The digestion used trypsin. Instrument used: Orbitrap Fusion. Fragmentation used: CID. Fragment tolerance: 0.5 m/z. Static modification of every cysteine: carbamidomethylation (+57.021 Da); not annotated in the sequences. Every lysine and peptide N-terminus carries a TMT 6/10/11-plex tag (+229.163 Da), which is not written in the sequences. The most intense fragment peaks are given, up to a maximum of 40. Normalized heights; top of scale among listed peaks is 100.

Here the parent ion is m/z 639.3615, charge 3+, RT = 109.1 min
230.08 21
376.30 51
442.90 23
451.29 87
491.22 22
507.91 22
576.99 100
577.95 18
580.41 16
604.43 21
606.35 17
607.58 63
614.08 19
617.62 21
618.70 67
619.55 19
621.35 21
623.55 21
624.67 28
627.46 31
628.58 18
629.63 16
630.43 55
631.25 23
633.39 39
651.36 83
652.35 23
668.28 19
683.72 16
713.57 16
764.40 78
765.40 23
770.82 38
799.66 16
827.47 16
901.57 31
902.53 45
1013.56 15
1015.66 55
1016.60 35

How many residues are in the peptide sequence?
Peptide length = 13 residues.

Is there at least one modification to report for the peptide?
No, none.

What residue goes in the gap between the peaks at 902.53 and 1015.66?
The distance between the peaks is 113.13, which fits the residue mass of leucine or isoleucine (L/I), 113.08.

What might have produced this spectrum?
LQSVSSAIHLCDK
Est. probability: 0.99

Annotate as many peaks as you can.
- 376.30: y1
- 442.90: b7-H2O++
- 491.22: y2
- 507.91: y6++
- 576.99: b9++
- 621.35: y9-H2O++
- 630.43: y9++
- 651.36: y3
- 652.35: y3 M+1
- 713.57: b11++
- 764.40: y4
- 765.40: y4 M+1
- 770.82: b12++
- 901.57: y5
- 902.53: b7
- 1015.66: b8
- 1016.60: b8 M+1